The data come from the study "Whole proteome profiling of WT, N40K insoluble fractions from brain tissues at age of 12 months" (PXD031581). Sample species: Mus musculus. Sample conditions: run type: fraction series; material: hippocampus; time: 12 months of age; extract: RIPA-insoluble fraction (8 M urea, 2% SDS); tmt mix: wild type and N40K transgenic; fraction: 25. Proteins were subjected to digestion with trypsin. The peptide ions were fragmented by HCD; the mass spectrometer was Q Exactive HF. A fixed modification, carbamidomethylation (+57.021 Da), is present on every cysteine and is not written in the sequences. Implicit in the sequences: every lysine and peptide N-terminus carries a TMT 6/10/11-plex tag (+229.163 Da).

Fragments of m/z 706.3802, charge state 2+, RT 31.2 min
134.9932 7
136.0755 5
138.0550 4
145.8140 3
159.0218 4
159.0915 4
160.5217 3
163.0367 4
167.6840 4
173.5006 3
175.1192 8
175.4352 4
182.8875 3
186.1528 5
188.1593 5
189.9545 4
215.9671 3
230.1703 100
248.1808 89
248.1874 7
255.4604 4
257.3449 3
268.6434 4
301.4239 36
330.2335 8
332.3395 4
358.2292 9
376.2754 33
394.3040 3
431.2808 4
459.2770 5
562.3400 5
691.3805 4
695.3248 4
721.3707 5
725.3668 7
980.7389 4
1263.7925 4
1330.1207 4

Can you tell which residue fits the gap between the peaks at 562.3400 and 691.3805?
A residue mass of 129.0426, that of glutamate (E), matches the observed gap of 129.0405.

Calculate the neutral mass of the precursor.
Result 1410.746 Da; calc: (m/z − 1.00728) × 2.

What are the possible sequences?
QTFDEADK
Assignment confidence: secure

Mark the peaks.
230.17,intact tag
330.23,a1
358.23,b1
376.28,y1
431.28,a2
459.28,b2
562.34,y3
691.38,y4
721.37,b4

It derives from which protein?
1-phosphatidylinositol 4,5-bisphosphate phosphodiesterase eta-2 (Plch2, A2AP18), residues 250 to 257.

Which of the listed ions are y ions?
y1, y3 and y4.

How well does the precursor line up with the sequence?
Calculation gives m/z 706.3771, hence an error of +4.4 ppm.